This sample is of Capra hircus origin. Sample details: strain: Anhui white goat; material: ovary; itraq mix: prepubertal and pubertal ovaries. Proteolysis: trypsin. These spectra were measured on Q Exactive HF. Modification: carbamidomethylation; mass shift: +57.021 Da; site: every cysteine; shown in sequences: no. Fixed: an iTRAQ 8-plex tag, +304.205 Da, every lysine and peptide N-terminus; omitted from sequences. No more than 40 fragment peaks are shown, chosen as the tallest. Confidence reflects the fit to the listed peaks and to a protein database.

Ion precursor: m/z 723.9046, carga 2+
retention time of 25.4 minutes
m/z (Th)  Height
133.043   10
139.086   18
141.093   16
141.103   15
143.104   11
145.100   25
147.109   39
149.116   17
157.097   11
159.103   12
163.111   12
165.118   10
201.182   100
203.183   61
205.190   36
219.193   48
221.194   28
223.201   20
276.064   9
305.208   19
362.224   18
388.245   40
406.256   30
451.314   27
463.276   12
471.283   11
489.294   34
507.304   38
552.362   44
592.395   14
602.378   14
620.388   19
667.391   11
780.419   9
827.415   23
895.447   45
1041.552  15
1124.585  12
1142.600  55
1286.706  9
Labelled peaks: 133.043: Imm-C(cam); 305.208: cleaved tag; 406.256: b1; 451.314: y1; 489.294: b2-H2O; 507.304: b2; 552.362: y2; 592.395: a3; 602.378: b3-H2O; 620.388: b3; 667.391: y3; 780.419: b4; 827.415: y4; 895.447: b5; 1041.552: y6
ID: TTICDTK
Confidence in the match: 0.99
Lower-ranked matches: n/a
Modified residues: only the fixed ones
Theoretical neutral mass: 1445.8009 Da
Intensity explained: 35%
Bond coverage: 6 of 6
Measured neutral mass: 1445.795 Da
Residues whose order the peaks leave open: none